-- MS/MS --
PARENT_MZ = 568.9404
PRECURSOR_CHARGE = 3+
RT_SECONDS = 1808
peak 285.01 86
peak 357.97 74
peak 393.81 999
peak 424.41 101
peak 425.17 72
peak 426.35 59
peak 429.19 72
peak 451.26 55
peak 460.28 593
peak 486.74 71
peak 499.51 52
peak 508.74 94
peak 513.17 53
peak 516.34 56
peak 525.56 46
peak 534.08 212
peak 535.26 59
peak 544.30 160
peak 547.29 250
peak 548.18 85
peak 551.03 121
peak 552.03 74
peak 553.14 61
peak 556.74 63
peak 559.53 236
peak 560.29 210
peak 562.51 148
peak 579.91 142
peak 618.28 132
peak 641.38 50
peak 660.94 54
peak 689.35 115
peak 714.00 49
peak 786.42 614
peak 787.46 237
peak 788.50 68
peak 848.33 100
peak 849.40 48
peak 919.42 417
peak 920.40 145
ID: DYKPSAADAPAAPSESK, 0.90
Mods: none
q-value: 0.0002
Fragment assignments:
393.81,y8 2+
429.19,y9 2+
451.26,b9-H2O 2+
460.28,b9 2+
486.74,y10 2+
508.74,b10 2+
544.30,b11 2+
547.29,y5
548.18,y5 isotope
579.91,b12 2+
618.28,y6
689.35,y7
714.00,y15 2+
786.42,y8
787.46,y8 isotope
848.33,b8
849.40,b8 isotope
919.42,b9
920.40,b9 isotope

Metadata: Proteolysis was carried out with trypsin. Fragmentation type: CID. Fragments were measured at unit resolution, so match them within 0.5 m/z.